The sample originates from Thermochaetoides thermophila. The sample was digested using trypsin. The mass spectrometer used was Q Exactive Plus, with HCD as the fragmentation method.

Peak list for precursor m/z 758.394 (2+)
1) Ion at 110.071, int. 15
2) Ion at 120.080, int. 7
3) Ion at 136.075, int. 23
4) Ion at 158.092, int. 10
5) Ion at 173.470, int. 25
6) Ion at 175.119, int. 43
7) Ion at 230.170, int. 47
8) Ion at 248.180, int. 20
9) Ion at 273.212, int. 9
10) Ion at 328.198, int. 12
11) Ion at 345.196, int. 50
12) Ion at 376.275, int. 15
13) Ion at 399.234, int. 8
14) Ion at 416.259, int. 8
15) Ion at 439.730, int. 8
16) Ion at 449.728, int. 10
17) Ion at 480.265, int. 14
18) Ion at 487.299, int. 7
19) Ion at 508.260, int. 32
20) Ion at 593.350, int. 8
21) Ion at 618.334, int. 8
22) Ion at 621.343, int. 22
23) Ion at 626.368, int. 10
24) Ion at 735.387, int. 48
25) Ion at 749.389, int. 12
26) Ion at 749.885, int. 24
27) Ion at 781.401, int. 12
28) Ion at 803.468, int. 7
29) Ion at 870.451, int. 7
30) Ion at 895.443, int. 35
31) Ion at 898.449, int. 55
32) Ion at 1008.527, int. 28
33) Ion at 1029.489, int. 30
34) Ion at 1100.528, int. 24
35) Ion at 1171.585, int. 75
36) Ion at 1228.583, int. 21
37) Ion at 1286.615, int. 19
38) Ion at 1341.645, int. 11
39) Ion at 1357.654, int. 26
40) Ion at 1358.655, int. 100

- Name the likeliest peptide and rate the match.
  [TMT6plex]-DYINYMAAGLR, probability 99%

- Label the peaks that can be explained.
  y1+ at 175.119; y4+ at 416.259; y5+ at 487.299; y6+ at 618.334; y7+ at 781.401; y8+ at 895.443; y9+ at 1008.527; b1+ at 345.196; b2+ at 508.260; b3+ at 621.343; b4+ at 735.387; b5+ at 898.449; b6+ at 1029.489; b7+ at 1100.528; b9+ at 1228.583; y1-NH3+ at 158.092; y3-NH3+ at 328.198; y4-NH3+ at 399.234; a2+ at 480.265; a3+ at 593.350; a5+ at 870.451; parent-H2O++ at 749.389; parent-NH3++ at 749.885; imm(Y) at 136.075; cleaved tag at 230.170

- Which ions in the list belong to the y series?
  y1, y4, y5, y6, y7, y8 and y9.